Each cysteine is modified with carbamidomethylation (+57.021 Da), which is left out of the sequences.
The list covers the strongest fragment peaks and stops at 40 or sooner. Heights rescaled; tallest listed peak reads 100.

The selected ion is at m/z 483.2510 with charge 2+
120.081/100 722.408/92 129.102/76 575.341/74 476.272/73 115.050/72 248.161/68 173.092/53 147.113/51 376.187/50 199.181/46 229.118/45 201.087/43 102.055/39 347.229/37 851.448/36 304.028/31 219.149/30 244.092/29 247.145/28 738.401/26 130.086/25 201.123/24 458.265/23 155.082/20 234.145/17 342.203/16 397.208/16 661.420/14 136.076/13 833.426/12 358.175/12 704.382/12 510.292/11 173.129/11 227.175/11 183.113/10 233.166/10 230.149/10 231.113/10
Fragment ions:
- immonium F, 120.081
- y1-H2O, 129.102
- y1-NH3, 130.086
- y1, 147.113
- y2, 234.145
- b2, 244.092
- int(IID), 342.203
- int(DFI), 376.187
- y5, 575.341
- y6, 722.408
Leading candidate: QDFIIDSK (90%)
Modifications: none
Molecular formula: C43H68N10O15
Precursor error: +0.9 ppm
Explained intensity: 39%
Cleavages seen: 4 of 7
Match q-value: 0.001
Residues whose order the peaks leave open: Q1-D2, I4-D6

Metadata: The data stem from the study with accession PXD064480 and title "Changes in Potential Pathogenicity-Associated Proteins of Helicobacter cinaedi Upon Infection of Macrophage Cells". Species of origin: Helicobacter cinaedi CCUG 18818 = ATCC BAA-847. The digestion used trypsin. Source instrument: Q Exactive HF.